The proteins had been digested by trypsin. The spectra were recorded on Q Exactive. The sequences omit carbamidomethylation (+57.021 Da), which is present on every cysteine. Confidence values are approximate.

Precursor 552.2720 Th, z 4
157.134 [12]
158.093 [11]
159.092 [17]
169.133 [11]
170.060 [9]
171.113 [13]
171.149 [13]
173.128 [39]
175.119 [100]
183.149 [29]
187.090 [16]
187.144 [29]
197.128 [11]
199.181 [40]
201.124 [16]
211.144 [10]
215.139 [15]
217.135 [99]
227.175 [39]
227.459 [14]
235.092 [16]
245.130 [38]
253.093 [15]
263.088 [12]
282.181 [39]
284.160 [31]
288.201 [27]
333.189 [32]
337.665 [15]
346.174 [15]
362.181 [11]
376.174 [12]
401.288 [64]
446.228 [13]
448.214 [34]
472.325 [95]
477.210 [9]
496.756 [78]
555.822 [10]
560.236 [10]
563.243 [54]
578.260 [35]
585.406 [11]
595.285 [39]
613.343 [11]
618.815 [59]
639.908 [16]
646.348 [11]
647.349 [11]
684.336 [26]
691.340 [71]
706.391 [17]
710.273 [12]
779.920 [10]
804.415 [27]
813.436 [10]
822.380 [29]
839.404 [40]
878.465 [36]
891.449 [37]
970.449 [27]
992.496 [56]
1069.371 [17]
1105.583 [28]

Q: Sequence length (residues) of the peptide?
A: Its length is 19 residues.

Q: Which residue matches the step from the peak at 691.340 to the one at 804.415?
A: A difference of 113.075 is observed; it matches leucine or isoleucine (L/I), residue mass 113.084.

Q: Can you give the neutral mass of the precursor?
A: 2205.059 Da, which is the difference m/z − 1.00728 multiplied by 4.

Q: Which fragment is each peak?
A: 158.093 = y1-NH3, 173.128 = int. SL-CO, 175.119 = y1, 187.144 = int. LT-CO, 197.128 = int. LT-H2O, 201.124 = int. SL, 215.139 = int. LT, 217.135 = int. PF-CO, 235.092 = int. MM-CO, 245.130 = int. PF, 253.093 = int. HD, 263.088 = int. MM, 333.189 = y3, 337.665 = b6-H2O++, 346.174 = y6++, 362.181 = b3-NH3, 376.174 = int. MML, 446.228 = y8++, 448.214 = y4, 477.210 = b4-NH3, 496.756 = y9++, 563.243 = y5, 578.260 = b5-NH3, 595.285 = b5, 618.815 = y11++, 684.336 = y12++, 691.340 = y6, 804.415 = y7, 822.380 = b7-NH3, 839.404 = b7, 891.449 = y8, 970.449 = b8, 992.496 = y9, 1105.583 = y10

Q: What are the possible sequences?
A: QLHDTPFMMLTSLKDDASR - 0.99

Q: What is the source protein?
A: Response regulator CheY4 (cheY4, Q1D8X2), residues 73 to 91.

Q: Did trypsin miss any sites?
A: n = 1; after K14.

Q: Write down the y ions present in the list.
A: y1, y3, y4, y5, y6, y7, y8, y9, y10, y11 and y12.

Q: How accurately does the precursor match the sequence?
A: The expected m/z is 552.2712, making the error +1.4 ppm.